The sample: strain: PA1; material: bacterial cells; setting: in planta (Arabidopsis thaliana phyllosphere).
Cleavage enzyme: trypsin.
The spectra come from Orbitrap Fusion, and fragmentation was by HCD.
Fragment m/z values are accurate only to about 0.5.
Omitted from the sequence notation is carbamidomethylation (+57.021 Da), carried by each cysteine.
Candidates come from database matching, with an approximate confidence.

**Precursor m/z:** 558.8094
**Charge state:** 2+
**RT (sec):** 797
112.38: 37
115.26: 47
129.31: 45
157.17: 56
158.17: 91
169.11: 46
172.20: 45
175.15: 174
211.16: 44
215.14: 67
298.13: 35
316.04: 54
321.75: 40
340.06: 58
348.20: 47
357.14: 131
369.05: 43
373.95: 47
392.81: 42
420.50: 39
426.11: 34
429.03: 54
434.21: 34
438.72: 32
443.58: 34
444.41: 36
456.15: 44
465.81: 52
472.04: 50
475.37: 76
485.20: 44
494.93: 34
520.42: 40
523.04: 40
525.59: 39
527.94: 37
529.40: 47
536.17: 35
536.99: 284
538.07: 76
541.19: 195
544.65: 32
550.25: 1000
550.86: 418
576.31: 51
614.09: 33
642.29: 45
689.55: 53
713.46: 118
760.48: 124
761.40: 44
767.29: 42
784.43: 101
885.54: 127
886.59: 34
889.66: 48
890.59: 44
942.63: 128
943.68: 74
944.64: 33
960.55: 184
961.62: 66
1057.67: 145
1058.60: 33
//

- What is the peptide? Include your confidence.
  RAEALTAATGR
Assignment confidence: almost certain, 99%

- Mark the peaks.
  y1-H2O 157.17
y1-NH3 158.17
y1 175.15
b2-NH3 211.16
y2-NH3 215.14
b3 357.14
y5 475.37
b5 541.19
p-H2O++ 550.25
y6 576.31
b6 642.29
y7 689.55
b7 713.46
y8 760.48
y8 isotope 761.40
b8 784.43
b9 885.54
b9 isotope 886.59
y9 889.66
b10 942.63
y10 960.55
y10 isotope 961.62

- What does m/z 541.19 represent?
  That peak, m/z 541.19, is b5: the first 5 residues (RAEAL), charge 1+.

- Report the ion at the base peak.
  The m/z 550.25 peak is p-H2O++, meaning the whole peptide after loss of water.

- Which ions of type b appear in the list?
  b3, b5, b6, b7, b8, b9 and b10.

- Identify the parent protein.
  Homoserine dehydrogenase (KEC54_11305, A0AAX3WKY6), residues 26 to 36; it is shared, with other genes numbering 1.